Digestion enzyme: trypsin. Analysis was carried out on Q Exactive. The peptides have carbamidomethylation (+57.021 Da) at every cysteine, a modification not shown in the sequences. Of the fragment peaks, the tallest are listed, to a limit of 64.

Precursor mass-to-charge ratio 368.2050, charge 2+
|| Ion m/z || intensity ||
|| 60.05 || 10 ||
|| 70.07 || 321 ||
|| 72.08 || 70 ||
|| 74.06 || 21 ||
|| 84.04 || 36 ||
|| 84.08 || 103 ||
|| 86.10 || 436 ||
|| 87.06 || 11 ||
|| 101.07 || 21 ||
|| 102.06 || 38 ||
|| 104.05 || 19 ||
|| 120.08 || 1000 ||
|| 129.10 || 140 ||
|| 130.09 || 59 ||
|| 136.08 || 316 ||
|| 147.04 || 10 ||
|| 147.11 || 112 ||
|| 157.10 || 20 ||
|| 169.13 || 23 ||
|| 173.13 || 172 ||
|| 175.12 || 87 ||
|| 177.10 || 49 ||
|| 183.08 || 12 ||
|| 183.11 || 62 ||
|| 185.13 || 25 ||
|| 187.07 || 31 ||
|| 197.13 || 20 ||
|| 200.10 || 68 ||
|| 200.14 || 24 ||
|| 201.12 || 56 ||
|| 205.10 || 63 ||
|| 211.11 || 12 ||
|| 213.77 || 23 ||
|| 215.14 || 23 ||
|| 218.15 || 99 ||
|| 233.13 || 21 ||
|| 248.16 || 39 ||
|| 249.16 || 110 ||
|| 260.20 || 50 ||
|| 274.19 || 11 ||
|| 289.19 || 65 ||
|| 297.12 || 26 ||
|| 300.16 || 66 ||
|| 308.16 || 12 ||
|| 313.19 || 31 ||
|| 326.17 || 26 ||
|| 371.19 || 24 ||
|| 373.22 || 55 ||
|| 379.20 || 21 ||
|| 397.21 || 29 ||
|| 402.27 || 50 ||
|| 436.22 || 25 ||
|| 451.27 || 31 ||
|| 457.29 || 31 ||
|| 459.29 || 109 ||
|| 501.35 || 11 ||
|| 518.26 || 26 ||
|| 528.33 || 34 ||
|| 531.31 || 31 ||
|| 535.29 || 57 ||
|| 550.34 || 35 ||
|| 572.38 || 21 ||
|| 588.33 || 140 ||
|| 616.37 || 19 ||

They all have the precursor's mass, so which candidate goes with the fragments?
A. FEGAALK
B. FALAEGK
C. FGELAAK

The answer is C. Matched ions (b and y): 5 for A, 2 for B and 8 for C.

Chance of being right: 0.99
Matched peaks:
84.04	E-H2O immonium
84.08	K-NH3 immonium
86.10	L/I immonium
102.06	E immonium
120.08	F immonium
129.10	y1-H2O
130.09	y1-NH3
147.11	y1
177.10	a2
185.13	internal LA
187.07	internal GE
200.14	y2-H2O
201.12	y2-NH3
205.10	b2
218.15	y2
289.19	y3
300.16	internal GEL
371.19	internal GELA
402.27	y4
518.26	b5
531.31	y5
588.33	y6